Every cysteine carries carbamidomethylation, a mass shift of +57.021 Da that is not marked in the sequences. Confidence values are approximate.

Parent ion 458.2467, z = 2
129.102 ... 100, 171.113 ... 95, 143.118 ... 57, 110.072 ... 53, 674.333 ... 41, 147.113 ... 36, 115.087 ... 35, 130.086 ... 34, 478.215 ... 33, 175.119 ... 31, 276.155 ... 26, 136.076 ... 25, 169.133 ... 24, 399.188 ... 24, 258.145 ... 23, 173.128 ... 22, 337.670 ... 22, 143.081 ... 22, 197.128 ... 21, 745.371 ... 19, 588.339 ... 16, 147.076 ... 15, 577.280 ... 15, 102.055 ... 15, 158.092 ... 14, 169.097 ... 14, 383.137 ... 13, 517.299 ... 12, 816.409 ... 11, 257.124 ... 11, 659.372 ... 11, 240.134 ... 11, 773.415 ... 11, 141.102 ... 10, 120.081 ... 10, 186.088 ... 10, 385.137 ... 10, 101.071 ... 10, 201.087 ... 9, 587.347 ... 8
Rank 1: VAAPVSDEK - very likely
Molecular formula: C39H66N10O15 | Calculated monoisotopic mass: 914.4709 Da | Matched intensity: 70% | Backbone bonds with an ion: 7 of 8 | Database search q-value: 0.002 | Observed mass: 914.479 Da
Matched peaks:
147.113: y1
276.155: y2
478.215: y4
577.280: y5
674.333: y6
337.670: y6(2+)
745.371: y7
816.409: y8
171.113: b2
129.102: y1-H2O
130.086: y1-NH3
258.145: y2-H2O
143.118: a2
115.087: internal AA-CO
141.102: internal AP-CO
143.081: internal AA
169.097: internal AP
169.133: internal PV-CO
197.128: internal PV
240.134: internal AAP
399.188: internal PVSD
102.055: imm. E

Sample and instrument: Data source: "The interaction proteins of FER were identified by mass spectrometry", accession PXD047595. The sample was obtained from Arabidopsis thaliana. Recorded for this sample: genotype: FER-GFP transgenic; treatment: FER-GFP pull-down. Digestion enzyme: trypsin. Acquisition details: instrument Q Exactive Plus, fragmentation HCD.